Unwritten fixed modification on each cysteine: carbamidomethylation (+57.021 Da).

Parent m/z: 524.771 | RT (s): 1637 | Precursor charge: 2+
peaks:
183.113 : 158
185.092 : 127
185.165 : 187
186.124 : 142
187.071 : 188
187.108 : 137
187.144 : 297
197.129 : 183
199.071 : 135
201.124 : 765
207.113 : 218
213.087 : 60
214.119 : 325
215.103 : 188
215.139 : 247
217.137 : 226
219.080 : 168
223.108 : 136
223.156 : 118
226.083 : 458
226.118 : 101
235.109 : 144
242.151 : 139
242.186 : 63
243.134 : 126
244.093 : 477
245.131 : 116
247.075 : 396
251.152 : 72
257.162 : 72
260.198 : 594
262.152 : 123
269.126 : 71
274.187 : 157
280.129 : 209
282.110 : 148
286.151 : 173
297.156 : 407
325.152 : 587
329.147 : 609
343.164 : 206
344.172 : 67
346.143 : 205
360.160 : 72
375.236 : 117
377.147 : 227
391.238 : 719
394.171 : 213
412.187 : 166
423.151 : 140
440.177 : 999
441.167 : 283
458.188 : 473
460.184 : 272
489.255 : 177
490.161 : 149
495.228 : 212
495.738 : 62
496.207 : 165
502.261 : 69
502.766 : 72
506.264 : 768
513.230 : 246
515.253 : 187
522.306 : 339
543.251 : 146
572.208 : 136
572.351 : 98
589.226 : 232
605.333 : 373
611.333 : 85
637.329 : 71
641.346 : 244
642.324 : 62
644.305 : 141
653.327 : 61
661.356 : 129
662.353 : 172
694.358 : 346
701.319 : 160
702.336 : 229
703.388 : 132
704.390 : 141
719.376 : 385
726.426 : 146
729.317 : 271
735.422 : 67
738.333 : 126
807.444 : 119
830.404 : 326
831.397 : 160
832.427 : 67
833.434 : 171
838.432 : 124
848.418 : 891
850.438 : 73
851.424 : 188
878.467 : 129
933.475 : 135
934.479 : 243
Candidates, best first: {"SIENVDMLK": "99%"}
Modified residues: none
Monoisotopic mass: 1047.5270 Da
Cleavages seen: 6 of 8
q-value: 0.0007
Measured neutral mass: 1047.527 Da
Stretches of unproven order: S1-I2, L8-K9
Assignments: b2-H2O (183.113), b2 (201.124), y2-H2O (242.186), y2 (260.198), int. ENV-H2O (325.152), int. NVD (329.147), int. ENV (343.164), int. VDM (346.143), int. DML (360.160), y3 (391.238), int. ENVD (458.188), int. NVDM (460.184), y4 (506.264), y5 (605.333), y6 (719.376), y7-H2O (830.404), y7-NH3 (831.397), y7 (848.418)
Probably co-isolated: EREAGEGFGDFTVR/3 at m/z 523.91, with y2 (274.187), b2 (286.151), y3 (375.236), y4 (522.306), b5 (543.251), y5 (637.329), b7 (729.317)

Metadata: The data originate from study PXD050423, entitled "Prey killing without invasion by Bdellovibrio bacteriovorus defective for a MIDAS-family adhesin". Sample details: organism: Escherichia coli prey with Bdellovibrio bacteriovorus predator; strain: B. bacteriovorus HD100 Δbd0875 on E. coli S17-1; material: empty bdelloplasts enriched by Percoll gradient; genotype: predator deletion of bd0875 (MIDAS adhesin). The digestion used trypsin. Data were collected with HCD fragmentation on Q Exactive.